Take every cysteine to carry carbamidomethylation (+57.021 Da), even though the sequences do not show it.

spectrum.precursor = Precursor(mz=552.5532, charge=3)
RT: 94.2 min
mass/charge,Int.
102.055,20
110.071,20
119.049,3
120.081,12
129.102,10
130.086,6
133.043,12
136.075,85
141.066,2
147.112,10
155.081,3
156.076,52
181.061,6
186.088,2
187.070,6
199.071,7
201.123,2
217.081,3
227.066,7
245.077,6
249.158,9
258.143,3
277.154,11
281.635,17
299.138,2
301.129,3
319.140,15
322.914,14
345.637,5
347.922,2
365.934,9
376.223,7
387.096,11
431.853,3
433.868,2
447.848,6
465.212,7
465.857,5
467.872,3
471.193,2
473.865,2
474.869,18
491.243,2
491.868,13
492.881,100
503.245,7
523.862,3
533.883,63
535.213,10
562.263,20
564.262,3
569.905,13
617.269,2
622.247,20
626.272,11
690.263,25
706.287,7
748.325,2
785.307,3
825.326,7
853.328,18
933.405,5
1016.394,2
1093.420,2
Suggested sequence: EDCFRYYSSEYH (99%)
Modified residues: only the fixed ones | Calculated mass: 1654.6358 Da | Precursor mass error: +1.2 ppm | Intensity explained: 46% | Bond coverage: 7 of 11
Assignments: [(102.055, "a1"), (110.071, "imm. H"), (120.081, "imm. F"), (133.043, "imm. C(cam)"), (136.075, "imm. Y"), (156.076, "y1"), (217.081, "a2"), (227.066, "b2-18"), (245.077, "b2"), (301.129, "y2-18"), (319.140, "y2"), (345.637, "b5-18^2"), (387.096, "b3-18"), (471.193, "y10^3"), (535.213, "y4"), (617.269, "y9-18^2"), (622.247, "y5"), (626.272, "y9^2"), (690.263, "b5-18"), (706.287, "y10^2"), (785.307, "y6"), (853.328, "b6-18"), (1016.394, "b7-18")]
Apparently also in the isolation window: YLVVNADEGEPGTCK (3+), giving y1 147.112, b2 277.154, b3 376.223, y4 465.212, y5 562.263, y7 748.325

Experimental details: The sample material stems from Homo sapiens. For these spectra the fragmentation method was HCD.